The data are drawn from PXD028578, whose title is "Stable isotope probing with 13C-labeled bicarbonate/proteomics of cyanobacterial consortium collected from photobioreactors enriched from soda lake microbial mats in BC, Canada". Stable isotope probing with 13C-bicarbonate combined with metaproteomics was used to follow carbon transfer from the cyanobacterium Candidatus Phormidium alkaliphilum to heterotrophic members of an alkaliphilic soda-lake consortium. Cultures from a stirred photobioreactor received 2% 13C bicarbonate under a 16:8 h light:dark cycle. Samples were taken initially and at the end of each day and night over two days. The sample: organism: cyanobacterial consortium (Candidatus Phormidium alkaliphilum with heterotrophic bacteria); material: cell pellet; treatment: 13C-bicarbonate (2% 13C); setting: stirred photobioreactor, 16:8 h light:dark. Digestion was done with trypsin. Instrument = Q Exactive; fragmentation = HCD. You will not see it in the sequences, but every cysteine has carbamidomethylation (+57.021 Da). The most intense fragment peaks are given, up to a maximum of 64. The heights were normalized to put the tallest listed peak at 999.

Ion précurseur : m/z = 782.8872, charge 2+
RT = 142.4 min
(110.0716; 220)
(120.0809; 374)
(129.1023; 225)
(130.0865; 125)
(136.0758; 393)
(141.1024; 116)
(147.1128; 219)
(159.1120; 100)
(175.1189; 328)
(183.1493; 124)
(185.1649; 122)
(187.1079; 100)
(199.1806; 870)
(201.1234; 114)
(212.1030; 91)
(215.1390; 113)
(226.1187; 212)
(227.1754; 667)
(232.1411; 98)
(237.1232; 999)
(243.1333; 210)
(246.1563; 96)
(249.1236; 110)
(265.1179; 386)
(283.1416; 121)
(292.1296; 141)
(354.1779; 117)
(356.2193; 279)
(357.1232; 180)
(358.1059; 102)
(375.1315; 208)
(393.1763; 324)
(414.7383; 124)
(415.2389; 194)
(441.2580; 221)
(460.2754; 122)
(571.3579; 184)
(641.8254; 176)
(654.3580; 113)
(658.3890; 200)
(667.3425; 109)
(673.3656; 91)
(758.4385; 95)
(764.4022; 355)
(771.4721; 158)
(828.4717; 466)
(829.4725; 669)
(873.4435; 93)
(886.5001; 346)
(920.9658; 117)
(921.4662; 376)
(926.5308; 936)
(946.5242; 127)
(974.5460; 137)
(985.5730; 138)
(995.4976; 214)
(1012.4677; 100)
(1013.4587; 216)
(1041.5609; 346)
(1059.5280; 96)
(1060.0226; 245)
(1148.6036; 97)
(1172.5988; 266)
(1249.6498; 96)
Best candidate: TYQMDPANAIEAIK (99%)
Molecular formula: C68H109N17O23S
Calculated monoisotopic mass: 1563.7603 Da
Explained intensity: 39%
Bond coverage: 8 of 13
Measured neutral mass: 1563.760 Da
Fragment annotation: 147.1128: y1, 460.2754: y4, 758.4385: y7, 829.4725: y8, 415.2389: y8++, 926.5308: y9, 1041.5609: y10, 1172.5988: y11, 265.1179: b2, 393.1763: b3, 129.1023: y1-H2O, 130.0865: y1-NH3, 641.8254: y12-H2O++, 237.1232: a2, 283.1416: PAN internal, 354.1779: PANA internal, 375.1315: QMD internal, 136.0758: Imm-Y